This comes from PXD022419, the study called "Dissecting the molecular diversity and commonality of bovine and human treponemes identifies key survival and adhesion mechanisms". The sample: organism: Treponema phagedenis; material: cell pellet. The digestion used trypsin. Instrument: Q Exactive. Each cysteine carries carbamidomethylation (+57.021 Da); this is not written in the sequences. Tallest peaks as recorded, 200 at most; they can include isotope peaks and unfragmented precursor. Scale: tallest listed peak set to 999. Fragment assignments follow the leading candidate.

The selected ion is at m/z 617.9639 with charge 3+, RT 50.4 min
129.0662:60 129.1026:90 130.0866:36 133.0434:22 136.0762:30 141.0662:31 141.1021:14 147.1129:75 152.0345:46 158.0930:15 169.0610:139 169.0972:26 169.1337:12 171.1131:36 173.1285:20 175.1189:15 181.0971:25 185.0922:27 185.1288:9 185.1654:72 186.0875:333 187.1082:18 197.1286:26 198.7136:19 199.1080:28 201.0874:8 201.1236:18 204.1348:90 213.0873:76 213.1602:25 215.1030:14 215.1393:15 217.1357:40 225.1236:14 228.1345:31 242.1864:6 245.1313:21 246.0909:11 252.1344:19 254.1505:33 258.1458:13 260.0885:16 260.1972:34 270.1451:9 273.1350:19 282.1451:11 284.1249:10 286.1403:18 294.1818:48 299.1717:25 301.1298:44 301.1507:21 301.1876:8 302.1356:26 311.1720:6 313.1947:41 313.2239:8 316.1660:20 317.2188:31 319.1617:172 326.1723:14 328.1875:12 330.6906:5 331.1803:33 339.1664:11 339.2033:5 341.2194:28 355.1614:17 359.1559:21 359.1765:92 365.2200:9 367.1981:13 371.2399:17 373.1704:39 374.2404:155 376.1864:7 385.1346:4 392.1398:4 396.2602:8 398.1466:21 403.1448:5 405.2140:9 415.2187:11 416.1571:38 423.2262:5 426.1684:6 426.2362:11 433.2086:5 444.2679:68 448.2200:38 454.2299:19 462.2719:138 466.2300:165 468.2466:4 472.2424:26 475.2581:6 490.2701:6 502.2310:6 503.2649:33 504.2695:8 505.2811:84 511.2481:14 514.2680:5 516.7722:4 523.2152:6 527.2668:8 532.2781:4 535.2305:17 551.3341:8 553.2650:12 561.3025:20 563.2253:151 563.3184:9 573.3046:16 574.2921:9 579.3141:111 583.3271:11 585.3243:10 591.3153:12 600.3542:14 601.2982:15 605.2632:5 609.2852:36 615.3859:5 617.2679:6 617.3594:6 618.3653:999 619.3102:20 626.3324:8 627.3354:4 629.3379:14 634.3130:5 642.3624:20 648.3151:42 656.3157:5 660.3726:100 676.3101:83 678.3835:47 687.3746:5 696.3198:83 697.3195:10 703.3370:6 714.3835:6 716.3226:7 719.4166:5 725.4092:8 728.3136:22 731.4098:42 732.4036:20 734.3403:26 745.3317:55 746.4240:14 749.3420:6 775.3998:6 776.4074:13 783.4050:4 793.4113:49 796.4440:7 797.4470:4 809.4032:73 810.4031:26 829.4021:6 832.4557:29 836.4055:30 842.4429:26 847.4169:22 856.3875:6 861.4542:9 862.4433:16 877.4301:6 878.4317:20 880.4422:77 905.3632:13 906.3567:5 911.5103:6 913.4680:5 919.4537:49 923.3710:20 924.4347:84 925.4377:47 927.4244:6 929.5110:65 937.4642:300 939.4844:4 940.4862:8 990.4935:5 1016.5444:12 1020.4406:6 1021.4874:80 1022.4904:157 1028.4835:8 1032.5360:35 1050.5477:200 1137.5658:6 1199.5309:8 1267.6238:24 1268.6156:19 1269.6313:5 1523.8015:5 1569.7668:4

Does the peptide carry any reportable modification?
Negative.

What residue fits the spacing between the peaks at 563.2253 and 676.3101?
The spacing of 113.0848 matches leucine or isoleucine (L/I), whose residue mass is 113.0841.

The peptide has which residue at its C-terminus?
Lysine [K].

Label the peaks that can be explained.
* 147.1129 = y1+ +K
* 294.1818 = y2+ +F
* 365.2200 = y3+ +A
* 462.2719 = y4+ +P
* 563.3184 = y5+ +T
* 660.3726 = y6+ +P
* 330.6906 = y6++
* 731.4098 = y7+ +A
* 832.4557 = y8+ +T
* 929.5110 = y9+ +P
* 1016.5444 = y10+ +S
* 301.1298 = b2+ +HY
* 416.1571 = b3+ +D
* 563.2253 = b4+ +F
* 676.3101 = b5+ +I
* 923.3710 = b7+ +CS
* 129.1026 = y1-H2O+
* 130.0866 = y1-NH3+
* 642.3624 = y6-H2O+
* 714.3835 = y7-NH3+
* 398.1466 = b3-H2O+
* 905.3632 = b7-H2O+
* 273.1350 = a2+
* 535.2305 = a4+
* 648.3151 = a5+
* 133.0434 = imm C(cam)
* 136.0762 = imm Y

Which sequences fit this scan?
HYDFICSPTAPTPAFK, 0.99

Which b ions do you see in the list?
b2, b3, b4, b5 and b7.